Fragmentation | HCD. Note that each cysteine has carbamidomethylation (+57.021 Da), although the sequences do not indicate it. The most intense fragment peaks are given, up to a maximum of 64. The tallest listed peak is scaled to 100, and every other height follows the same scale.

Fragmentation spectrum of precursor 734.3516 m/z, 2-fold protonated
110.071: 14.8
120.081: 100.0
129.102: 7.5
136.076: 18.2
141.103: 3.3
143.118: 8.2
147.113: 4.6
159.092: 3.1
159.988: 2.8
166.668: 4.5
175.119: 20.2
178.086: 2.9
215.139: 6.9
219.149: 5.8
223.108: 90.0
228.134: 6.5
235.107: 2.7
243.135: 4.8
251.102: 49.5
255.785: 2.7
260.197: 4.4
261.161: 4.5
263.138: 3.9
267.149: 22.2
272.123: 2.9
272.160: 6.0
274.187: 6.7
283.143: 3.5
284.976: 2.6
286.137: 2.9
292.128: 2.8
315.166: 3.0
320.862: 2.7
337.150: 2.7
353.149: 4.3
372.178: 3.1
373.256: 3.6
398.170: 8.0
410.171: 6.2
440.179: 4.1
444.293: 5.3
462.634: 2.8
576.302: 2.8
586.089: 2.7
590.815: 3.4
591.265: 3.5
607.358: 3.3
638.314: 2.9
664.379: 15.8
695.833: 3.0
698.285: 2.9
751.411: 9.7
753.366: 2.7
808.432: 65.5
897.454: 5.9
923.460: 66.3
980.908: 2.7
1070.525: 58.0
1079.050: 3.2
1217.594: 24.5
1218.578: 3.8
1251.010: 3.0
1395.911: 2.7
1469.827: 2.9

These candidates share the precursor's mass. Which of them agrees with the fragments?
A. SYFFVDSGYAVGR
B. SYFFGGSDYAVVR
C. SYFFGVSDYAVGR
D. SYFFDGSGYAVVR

The answer is D. How many b and y ions match? 6 for A, 10 for B, 6 for C and 13 for D.

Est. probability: 0.99
Assigned peaks: immonium F = 120.081 | immonium Y = 136.076 | y1 = 175.119 | a2 = 223.108 | int. YA = 235.107 | b2 = 251.102 | y2 = 274.187 | int. GYA = 292.128 | y3 = 373.256 | b3 = 398.170 | int. FFD = 410.171 | y4 = 444.293 | y5 = 607.358 | y6 = 664.379 | y7 = 751.411 | y8 = 808.432 | y9 = 923.460 | y10 = 1070.525 | y11 = 1217.594